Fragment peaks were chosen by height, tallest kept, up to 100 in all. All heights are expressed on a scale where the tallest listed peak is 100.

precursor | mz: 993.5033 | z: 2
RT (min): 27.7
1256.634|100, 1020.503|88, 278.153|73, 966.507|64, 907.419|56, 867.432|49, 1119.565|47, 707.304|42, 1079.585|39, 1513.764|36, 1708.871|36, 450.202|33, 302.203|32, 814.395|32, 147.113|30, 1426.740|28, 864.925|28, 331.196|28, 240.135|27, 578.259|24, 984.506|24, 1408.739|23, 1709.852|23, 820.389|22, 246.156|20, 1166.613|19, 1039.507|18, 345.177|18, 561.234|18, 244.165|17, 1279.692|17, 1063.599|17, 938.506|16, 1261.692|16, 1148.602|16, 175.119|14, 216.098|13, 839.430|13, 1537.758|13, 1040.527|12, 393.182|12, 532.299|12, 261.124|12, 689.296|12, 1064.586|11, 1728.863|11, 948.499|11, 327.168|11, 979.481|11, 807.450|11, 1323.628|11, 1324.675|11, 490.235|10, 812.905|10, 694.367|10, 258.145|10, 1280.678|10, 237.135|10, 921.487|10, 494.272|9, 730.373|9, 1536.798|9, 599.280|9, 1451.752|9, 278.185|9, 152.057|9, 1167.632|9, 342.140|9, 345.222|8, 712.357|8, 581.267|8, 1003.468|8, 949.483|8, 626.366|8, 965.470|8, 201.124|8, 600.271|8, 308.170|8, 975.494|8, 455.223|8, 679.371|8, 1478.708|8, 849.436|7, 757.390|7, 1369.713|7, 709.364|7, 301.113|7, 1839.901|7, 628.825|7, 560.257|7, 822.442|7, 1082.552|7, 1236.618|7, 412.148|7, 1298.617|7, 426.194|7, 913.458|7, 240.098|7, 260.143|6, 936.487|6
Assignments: [(147.113, "y1"), (278.153, "y2"), (393.182, "y3"), (450.202, "y4"), (578.259, "y5"), (707.304, "y6"), (820.389, "y7"), (907.419, "y8"), (1020.503, "y9"), (1119.565, "y10"), (1256.634, "y11"), (628.825, "y11^2"), (1369.713, "y12"), (1426.740, "y13"), (1513.764, "y14"), (757.390, "y14^2"), (1728.863, "y16"), (864.925, "y16^2"), (921.487, "y17^2"), (258.145, "b3"), (345.177, "b4"), (730.373, "b8"), (867.432, "b9"), (966.507, "b10"), (1079.585, "b11"), (1166.613, "b12"), (1279.692, "b13"), (1408.739, "b14"), (1536.798, "b15"), (1708.871, "b17"), (1839.901, "b18"), (260.143, "y2-H2O"), (261.124, "y2-NH3"), (561.234, "y5-NH3"), (689.296, "y6-H2O"), (1003.468, "y9-NH3"), (812.905, "y15-NH3^2"), (240.135, "b3-H2O"), (327.168, "b4-H2O"), (455.223, "b5-H2O"), (599.280, "b7-H2O"), (600.271, "b7-NH3"), (712.357, "b8-H2O"), (948.499, "b10-H2O"), (949.483, "b10-NH3"), (1148.602, "b12-H2O"), (1261.692, "b13-H2O"), (938.506, "a10"), (984.506, "prec-H2O^2"), (201.124, "SI internal"), (216.098, "SQ internal"), (237.135, "HV internal"), (301.113, "QGD internal"), (308.170, "GIH internal")]
Candidate peptides:
  GSISQSGIHVLSIEQGDMK	99%
Mods: none
Elemental formula: C83H140N24O30S
Calculated monoisotopic mass: 1984.9888 Da
Precursor mass error: +1.6 ppm
Intensity explained: 70%
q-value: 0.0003
Protein: Pregnancy zone protein-like (LOC103669182, A0A8M1H324)
Position in protein: 501-519
Measured neutral mass: 1984.992 Da
Residues the ladder does not order: G1-S2

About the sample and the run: Material from Ursus arctos arctos was analysed. Plasma proteomics of wild subadult Scandinavian brown bears sampled during hibernation (winter) and in the active state (summer). Paired winter and summer samples from the same bears allow identification of proteins linked to hibernation physiology. Experimental condition: material: blood plasma (EDTA); extract: 50K MWCO filter permeate. Proteolytic enzyme: trypsin. Setup: Q Exactive HF, HCD.